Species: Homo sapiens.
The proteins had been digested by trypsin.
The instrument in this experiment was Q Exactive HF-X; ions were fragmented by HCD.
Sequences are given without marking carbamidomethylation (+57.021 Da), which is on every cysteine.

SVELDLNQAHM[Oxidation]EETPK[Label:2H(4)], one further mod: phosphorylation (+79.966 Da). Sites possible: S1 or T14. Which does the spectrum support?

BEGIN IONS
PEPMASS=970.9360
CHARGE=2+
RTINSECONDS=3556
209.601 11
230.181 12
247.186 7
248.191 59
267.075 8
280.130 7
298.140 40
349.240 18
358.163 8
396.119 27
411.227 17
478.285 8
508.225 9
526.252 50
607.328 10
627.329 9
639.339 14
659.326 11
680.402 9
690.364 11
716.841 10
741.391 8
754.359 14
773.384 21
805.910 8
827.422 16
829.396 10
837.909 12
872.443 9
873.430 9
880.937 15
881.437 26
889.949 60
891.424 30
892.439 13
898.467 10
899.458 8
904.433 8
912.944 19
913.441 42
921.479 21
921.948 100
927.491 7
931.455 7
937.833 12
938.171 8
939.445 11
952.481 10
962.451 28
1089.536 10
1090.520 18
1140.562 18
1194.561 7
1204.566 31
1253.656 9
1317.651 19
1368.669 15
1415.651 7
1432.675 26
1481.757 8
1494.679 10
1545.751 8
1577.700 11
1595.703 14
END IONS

On the basis of y7 at 891.424, y8 at 962.451 and y10 at 1204.566, the site that fits is S1, not T14. The modification is located at S1, i.e. S[Phospho]VELDLNQAHM[Oxidation]EETPK[Label:2H(4)].

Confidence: very high
Assignments: y2 (248.191); y3 (349.240); y4 (478.285); y5 (607.328); y6 (754.359); y7 (891.424); y8 (962.451); y9 (1090.520); y10 (1204.566); y11 (1317.651); y11++ (659.326); y12 (1432.675); y12++ (716.841); y13 (1545.751); y13++ (773.384); y14++ (837.909); b2 (267.075); b3 (396.119); y2-H2O (230.181); y6-CH4SO (690.364); y7-CH4SO (827.422); y8-CH4SO (898.467); y10-CH4SO (1140.562); y11-CH4SO (1253.656); y11-CH4SO++ (627.329); y12-CH4SO (1368.669); y12-NH3 (1415.651); y13-CH4SO (1481.757); y14-CH4SO++ (805.910); y14-NH3++ (829.396); b3-H3PO4 (298.140); b4-H3PO4 (411.227); b5-H3PO4 (526.252); b6-H3PO4 (639.339); b8-H3PO4 (881.437); b9-H3PO4 (952.481); b10-H3PO4 (1089.536); b13-H3PO4 (1494.679); b14-H3PO4 (1595.703); parent-H3PO4++ (921.948); int(ELD) (358.163)